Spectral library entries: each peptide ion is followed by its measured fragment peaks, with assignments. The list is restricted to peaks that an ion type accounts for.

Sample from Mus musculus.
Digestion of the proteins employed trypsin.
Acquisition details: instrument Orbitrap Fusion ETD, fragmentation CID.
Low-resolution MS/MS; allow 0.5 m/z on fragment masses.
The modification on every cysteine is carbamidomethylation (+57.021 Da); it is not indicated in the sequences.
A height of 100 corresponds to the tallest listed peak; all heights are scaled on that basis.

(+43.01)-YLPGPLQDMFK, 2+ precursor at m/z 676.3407
BEGIN PEAKS
> 207.13|2 "b1"
> 320.16|7 "b2"
> 516.91|100 "y9²⁺"
> 573.52|31 "y10²⁺"
> 650.27|4 "y5-H2O"
> 651.22|2 "y5-H2O iso1"
> 1032.51|26 "y9"
> 1033.49|10 "y9 iso1"
END PEAKS
Conf.: 0.90

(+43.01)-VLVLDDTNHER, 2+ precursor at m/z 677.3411
BEGIN PEAKS
> 256.17|26 "b2"
> 355.23|31 "b3"
> 441.35|10 "y3"
> 468.36|8 "b4"
> 500.38|15 "y8²⁺"
> 549.89|37 "y9²⁺"
> 555.31|9 "y4"
> 606.40|51 "y10²⁺"
> 668.69|100 "parent-H2O²⁺"
> 886.39|66 "y7"
> 887.33|18 "y7 iso1"
> 999.53|80 "y8"
> 1000.54|17 "y8 iso1"
> 1050.58|9 "b9"
> 1098.56|19 "y9"
> 1179.70|20 "b10"
END PEAKS
Conf.: 0.85